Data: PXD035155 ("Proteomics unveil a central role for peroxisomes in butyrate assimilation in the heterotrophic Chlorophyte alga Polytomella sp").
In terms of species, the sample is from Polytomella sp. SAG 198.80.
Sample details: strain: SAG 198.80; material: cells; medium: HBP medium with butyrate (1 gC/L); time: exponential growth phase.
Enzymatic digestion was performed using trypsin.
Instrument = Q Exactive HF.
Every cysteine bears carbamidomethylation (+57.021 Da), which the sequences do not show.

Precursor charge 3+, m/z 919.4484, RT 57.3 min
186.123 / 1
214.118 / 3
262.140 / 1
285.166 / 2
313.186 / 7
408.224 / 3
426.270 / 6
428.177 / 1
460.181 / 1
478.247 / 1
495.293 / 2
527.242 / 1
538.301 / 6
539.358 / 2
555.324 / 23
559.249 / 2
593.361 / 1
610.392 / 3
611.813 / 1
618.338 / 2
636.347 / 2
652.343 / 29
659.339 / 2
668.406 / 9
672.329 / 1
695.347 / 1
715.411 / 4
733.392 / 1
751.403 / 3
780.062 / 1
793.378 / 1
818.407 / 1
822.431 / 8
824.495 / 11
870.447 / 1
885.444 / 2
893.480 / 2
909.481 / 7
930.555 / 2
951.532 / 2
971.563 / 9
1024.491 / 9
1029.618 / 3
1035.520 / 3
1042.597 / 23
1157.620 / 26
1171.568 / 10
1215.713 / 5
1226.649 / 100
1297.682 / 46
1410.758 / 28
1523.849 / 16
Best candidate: GLHAGTVWVNCYNLFDSAVPFGGFK
Confidence: 90%
Alternative assignments: none
Mods: only the fixed ones
Calculated monoisotopic mass: 2755.3217 Da
Mass error: +0.6 ppm
Share of listed intensity explained: 18%
Backbone bonds with an ion: 9 of 24
From protein: Aldehyde dehydrogenase domain-containing protein (PPAR00522_LOCUS17301, A0A7S0VE95)
Protein positions: 497-521
Precursor neutral mass: 2755.323 Da
Marked peaks: 408.224 y4, 618.338 b7-H2O, 636.347 b7, 652.343 y6, 751.403 y7, 793.378 b14^2, 822.431 b8, 909.481 y9, 1024.491 y10, 1035.520 b10, 1171.568 y11